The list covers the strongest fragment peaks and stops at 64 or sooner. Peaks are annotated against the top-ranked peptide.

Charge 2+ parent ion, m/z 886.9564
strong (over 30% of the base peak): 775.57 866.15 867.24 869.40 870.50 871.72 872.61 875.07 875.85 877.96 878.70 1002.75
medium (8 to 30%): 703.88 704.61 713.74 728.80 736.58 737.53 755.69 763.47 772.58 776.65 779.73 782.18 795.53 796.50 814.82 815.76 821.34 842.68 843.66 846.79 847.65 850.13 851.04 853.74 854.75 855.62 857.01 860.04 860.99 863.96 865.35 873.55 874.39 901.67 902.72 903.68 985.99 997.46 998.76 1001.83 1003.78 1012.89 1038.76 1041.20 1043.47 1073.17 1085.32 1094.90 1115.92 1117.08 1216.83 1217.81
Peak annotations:
  775.57 y(8)
  776.65 y(8) isotope
  877.96 precursor-H2O^2+
  1002.75 y(10)
  1003.78 y(10) isotope
  1216.83 y(12)
  1217.81 y(12) isotope
Peptide: QAEVETLLNGGGSIQEK [highly likely, 90%]
Modified residues: none; Molecular formula: C74H125N21O29; Calculated mass: 1771.8952 Da; Bond coverage: 3 of 16; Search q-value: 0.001; Measured neutral mass: 1771.898 Da

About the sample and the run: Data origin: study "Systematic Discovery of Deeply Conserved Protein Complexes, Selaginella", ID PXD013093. Source species: Selaginella moellendorffii. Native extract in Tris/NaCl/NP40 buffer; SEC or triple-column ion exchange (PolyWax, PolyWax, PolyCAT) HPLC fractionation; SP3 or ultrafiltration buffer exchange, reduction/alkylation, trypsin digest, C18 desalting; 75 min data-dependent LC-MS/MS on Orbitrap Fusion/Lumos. Recorded for this sample: run type: fraction series; material: green tissue; extract: native protein extract, size exclusion chromatography; fraction: SEC fraction 20. The peptides come from proteins digested with trypsin. The instrument used was Orbitrap Fusion Lumos. MS2 resolution: low (0.5 m/z tolerance).